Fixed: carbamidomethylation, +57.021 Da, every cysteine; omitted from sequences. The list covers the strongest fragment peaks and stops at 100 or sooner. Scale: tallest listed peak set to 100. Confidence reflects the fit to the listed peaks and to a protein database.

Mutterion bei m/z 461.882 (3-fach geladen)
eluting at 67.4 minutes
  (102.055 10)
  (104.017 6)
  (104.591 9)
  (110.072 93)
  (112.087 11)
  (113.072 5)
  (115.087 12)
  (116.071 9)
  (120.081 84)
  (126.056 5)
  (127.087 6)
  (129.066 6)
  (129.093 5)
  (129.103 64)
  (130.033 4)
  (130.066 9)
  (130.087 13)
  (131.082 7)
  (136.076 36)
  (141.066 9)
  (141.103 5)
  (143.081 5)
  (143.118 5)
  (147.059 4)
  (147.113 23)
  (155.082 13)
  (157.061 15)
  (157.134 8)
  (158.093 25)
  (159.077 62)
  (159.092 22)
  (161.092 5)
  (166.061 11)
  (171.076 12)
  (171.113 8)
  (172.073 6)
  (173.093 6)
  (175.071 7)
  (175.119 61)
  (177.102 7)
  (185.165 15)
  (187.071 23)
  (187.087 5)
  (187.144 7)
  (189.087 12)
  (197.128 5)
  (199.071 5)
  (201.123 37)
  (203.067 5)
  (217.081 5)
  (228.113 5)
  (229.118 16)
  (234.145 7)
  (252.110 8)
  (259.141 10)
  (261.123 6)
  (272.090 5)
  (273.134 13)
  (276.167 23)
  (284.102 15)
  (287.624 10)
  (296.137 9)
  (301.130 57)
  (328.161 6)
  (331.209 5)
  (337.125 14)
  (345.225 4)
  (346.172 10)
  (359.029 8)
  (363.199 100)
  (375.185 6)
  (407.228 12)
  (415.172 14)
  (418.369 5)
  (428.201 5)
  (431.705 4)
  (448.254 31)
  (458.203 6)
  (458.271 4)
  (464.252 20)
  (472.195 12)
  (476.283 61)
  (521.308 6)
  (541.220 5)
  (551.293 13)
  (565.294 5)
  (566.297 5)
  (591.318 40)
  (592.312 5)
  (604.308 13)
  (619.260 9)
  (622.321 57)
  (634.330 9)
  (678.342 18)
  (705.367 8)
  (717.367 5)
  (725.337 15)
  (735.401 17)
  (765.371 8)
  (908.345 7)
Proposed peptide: YHNGFSSDLSTR [99%]
Molecular formula: C59H86N18O21
Calculated mass: 1382.6215 Da
Bond coverage: 9 of 11
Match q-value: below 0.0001
Protein: 2-oxoglutarate dehydrogenase E1 component (odhA, A0A0H3LU49)
Location: 305-316
Protein's organism: Bordetella bronchiseptica
Precursor neutral mass: 1382.624 Da
Peak annotations: 110.072: immonium H, 112.087: immonium R-NH3, 120.081: immonium F, 136.076: immonium Y, 157.061: int. SS-H2O, 158.093: y1-NH3, 161.092: int. ST-CO, 171.076: int. ST-H2O, 172.073: int. NG, 175.071: int. SS, 175.119: y1, 189.087: int. ST, 201.123: int. LS, 203.067: int. SD, 229.118: int. DL, 252.110: int. HN, 259.141: y2-NH3, 273.134: a2, 276.167: y2, 301.130: b2, 346.172: y3-NH3, 363.199: y3, 415.172: b3, 458.271: y4-H2O, 472.195: b4, 476.283: y4, 619.260: b5, 678.342: y6, 765.371: y7

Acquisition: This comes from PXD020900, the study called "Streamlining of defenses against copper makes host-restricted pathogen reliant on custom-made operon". Organism(s): Bordetella bronchiseptica. Conditions of this sample: material: cells; medium: Stainer-Scholte medium. Enzymatic digestion was performed using trypsin. Instrument: Q Exactive.